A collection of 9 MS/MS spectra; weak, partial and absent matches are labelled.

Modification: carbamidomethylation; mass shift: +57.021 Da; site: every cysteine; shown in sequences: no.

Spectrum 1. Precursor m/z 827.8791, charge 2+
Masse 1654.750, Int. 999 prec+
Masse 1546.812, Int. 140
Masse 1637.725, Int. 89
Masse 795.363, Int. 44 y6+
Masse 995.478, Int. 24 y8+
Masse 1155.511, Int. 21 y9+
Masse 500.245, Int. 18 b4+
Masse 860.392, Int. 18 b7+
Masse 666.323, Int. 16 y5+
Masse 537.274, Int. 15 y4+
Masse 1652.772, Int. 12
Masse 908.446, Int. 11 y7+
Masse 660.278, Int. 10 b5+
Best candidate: K(+72.02)NANCSIEESFQR
Confidence in the match: 35%
Observed mass: 1653.744 Da

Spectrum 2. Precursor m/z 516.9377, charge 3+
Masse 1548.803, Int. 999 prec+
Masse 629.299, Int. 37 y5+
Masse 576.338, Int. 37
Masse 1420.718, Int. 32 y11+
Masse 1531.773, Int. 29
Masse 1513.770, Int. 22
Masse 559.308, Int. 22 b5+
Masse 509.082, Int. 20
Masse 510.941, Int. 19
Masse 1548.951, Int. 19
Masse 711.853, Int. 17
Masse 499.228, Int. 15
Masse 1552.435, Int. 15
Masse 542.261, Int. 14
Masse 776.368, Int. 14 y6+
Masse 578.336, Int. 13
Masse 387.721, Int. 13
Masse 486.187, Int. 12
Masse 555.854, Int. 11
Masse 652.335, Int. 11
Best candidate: KSETLK(+86.04)FSTEHR
Confidence in the match: 35%
Close rivals: K(+86.04)SETLKFSTEHR (confidence 5%)
Localization is not certain.
Observed mass: 1547.791 Da

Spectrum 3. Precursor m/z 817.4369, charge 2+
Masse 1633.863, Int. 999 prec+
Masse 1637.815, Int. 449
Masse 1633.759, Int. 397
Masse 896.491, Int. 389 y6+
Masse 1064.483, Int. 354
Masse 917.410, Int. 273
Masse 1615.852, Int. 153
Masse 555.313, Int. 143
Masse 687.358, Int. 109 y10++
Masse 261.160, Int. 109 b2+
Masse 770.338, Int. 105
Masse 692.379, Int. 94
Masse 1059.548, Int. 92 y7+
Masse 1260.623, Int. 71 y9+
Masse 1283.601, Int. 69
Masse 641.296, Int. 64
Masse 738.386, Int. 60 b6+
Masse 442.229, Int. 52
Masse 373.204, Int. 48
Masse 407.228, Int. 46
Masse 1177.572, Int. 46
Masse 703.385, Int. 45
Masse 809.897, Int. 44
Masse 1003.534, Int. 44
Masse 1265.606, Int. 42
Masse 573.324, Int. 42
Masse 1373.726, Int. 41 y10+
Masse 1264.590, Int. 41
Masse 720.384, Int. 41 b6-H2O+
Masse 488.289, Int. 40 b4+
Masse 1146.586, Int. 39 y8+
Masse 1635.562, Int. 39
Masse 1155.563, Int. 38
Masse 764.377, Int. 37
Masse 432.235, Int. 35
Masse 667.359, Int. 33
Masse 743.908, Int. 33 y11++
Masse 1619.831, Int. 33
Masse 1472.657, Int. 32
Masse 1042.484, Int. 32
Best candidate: FIINSYPKYFQK(+86.04)
Confidence in the match: 45%
Close rivals: FIINSYPK(+86.04)YFQK (confidence 35%)
Localization is not certain.
Observed mass: 1632.859 Da

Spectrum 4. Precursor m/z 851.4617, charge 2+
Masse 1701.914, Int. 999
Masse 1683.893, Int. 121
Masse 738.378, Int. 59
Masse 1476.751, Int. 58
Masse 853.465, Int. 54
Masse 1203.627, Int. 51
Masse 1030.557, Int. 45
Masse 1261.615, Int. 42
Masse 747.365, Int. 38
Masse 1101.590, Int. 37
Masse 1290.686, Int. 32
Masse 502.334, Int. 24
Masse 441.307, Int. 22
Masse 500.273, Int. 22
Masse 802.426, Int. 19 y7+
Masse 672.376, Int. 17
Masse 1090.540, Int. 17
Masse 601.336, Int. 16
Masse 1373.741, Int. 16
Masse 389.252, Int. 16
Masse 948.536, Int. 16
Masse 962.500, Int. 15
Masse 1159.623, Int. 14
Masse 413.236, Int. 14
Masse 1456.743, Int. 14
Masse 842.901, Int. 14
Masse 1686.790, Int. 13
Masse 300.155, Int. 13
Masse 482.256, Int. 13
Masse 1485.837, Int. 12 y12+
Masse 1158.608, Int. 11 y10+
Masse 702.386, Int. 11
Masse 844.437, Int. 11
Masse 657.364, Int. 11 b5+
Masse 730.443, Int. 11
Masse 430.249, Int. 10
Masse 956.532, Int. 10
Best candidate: SQIK(+86.04)NEINIDTLAR isolated at M+1
Confidence in the match: 40%
Close rivals: LGELSAPGTRAVVM(+15.99)QR isolated at M+1 (confidence 20%)
More than one sequence is compatible with the scan.
Observed mass: 1700.909 Da (M+1 peak)

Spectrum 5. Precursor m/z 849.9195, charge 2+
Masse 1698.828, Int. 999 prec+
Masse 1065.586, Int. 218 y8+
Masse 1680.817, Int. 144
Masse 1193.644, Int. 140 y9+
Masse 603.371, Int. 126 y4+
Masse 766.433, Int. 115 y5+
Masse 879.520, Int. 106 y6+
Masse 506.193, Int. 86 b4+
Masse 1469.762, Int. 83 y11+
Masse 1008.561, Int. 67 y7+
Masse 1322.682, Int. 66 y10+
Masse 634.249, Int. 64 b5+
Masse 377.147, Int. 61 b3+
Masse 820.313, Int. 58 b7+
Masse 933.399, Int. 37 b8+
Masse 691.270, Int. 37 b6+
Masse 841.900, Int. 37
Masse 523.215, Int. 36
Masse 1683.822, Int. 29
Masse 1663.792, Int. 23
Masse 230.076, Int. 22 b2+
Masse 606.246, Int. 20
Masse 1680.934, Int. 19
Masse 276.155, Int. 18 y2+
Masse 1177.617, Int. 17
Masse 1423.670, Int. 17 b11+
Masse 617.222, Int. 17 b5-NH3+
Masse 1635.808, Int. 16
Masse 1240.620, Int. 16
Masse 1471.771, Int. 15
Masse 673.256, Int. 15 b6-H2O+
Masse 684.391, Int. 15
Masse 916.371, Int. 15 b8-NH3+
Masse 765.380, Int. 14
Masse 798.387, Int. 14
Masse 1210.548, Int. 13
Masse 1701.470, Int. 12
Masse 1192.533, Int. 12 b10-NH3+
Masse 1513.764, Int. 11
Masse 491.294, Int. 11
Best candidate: NDFEQGELYLK(+86.04)EK
Confidence in the match: 90%
Monoisotopic mass: 1697.8148 Da; Error: +5.7 ppm; Explained intensity: 84%; Observed mass: 1697.824 Da

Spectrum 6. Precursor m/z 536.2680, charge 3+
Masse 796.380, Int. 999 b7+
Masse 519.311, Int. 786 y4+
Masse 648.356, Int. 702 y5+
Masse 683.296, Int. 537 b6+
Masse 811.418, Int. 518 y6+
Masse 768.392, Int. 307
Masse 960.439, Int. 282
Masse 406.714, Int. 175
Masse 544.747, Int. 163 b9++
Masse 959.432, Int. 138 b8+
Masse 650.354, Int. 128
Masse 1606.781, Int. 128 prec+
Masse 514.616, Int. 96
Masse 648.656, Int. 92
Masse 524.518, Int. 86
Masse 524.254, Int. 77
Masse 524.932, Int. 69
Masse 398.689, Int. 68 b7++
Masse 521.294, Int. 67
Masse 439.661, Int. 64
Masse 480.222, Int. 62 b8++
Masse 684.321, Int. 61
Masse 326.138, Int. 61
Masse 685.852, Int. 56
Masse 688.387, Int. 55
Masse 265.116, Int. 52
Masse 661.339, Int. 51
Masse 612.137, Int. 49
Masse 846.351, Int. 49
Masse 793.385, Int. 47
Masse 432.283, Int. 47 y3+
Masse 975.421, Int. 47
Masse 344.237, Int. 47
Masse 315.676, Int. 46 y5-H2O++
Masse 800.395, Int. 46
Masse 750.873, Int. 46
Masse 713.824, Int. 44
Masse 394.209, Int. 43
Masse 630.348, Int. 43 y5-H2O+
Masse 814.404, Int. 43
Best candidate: TSHIDELYESAK(+86.04)K
Confidence in the match: 35%
Observed mass: 1605.782 Da

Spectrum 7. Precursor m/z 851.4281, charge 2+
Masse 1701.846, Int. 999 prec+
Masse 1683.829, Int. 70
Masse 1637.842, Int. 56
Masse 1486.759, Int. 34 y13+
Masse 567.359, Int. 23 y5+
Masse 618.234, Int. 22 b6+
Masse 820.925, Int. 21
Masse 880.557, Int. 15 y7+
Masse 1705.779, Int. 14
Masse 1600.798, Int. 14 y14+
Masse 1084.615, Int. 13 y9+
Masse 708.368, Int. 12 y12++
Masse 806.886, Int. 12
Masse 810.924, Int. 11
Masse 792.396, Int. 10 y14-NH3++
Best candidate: TNADTDGM(+15.99)VK(+86.04)ILGHK
Confidence in the match: 40%
Observed mass: 1700.842 Da

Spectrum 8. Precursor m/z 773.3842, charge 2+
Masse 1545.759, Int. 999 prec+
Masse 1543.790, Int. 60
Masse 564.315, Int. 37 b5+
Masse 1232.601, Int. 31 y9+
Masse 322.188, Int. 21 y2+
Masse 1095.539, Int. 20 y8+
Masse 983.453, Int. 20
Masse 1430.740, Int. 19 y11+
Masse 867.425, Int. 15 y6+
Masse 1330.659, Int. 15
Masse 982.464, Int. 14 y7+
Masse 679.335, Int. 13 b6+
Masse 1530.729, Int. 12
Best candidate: DVVHIDSEK(+86.04)DFR
Confidence in the match: 35%
Observed mass: 1544.754 Da

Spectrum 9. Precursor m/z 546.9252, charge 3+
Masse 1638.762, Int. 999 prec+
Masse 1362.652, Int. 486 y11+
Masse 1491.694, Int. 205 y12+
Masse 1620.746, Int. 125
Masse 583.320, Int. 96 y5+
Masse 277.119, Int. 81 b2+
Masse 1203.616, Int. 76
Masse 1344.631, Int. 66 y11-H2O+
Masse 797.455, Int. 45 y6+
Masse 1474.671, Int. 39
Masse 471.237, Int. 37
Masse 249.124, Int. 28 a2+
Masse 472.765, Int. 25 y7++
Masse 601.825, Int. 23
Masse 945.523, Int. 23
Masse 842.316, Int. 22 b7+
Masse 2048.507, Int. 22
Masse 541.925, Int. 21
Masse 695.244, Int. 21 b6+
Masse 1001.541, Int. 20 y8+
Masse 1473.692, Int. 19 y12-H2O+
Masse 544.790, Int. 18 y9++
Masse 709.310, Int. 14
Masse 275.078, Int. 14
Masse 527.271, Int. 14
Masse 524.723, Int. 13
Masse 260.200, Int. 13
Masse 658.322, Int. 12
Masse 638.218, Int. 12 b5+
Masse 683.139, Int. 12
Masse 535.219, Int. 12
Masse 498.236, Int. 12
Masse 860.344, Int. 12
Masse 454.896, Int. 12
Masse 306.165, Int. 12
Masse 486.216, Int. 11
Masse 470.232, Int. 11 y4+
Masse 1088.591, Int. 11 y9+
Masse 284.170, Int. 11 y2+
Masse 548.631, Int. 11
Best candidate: FECNSGFK(+86.04)IEGHK
Confidence in the match: 90%
Monoisotopic mass: 1637.7508 Da; Error: +1.8 ppm; Explained intensity: 80%; Observed mass: 1637.754 Da

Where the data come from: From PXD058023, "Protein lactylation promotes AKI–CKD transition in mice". The sample is from Mus musculus. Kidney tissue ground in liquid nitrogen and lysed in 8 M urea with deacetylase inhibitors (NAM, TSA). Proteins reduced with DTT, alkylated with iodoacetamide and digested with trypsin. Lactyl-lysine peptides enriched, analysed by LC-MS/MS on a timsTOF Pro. The protein sample was treated with trypsin for digestion. Acquisition instrument: timsTOF Pro. Fragments with a clear isotope pattern were recalculated as singly charged ions.